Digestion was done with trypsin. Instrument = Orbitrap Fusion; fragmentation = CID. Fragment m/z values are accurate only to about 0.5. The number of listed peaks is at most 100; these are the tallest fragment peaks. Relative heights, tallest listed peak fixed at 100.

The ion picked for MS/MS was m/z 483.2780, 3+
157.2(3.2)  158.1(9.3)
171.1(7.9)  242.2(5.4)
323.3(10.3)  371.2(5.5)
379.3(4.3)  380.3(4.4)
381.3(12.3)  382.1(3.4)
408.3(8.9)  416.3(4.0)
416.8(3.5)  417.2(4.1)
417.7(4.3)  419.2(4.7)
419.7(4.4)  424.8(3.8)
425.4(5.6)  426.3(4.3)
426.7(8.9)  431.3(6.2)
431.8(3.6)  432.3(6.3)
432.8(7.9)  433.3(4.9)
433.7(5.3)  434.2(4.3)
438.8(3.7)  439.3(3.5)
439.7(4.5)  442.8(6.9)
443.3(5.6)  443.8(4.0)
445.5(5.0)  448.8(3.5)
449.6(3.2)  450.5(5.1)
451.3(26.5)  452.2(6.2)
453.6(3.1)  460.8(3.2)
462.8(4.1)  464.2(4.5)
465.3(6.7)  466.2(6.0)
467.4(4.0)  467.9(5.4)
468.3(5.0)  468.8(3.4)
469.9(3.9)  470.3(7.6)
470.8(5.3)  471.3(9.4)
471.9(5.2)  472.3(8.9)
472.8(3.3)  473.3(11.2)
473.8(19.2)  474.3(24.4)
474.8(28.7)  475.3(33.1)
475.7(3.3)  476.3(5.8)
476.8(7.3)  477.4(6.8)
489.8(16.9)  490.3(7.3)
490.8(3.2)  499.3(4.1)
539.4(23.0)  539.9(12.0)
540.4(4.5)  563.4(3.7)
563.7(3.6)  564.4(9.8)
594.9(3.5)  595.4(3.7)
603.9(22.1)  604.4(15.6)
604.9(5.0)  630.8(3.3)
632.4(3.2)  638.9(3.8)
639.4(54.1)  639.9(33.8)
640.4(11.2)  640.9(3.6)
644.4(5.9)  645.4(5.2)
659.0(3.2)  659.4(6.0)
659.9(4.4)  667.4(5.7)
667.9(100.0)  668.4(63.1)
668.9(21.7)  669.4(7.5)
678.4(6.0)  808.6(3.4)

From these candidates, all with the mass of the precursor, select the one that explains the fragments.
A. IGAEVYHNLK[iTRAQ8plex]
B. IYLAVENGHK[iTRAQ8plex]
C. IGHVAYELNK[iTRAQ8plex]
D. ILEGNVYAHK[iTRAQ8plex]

Candidate A, IGAEVYHNLK[iTRAQ8plex]. Totals of matched b and y ions: 15 for A, 6 for B, 7 for C and 4 for D.

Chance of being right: 99%
Ions assigned:
ion	m/z
b2	171.1
b3	242.2
b4	371.2
y4(2+)	408.3
y8(3+)	426.7
y1	451.3
b5	470.3
y5(2+)	489.8
y6(2+)	539.4
y2	564.4
y7(2+)	603.9
y8(2+)	639.4
y9(2+)	667.9
y3	678.4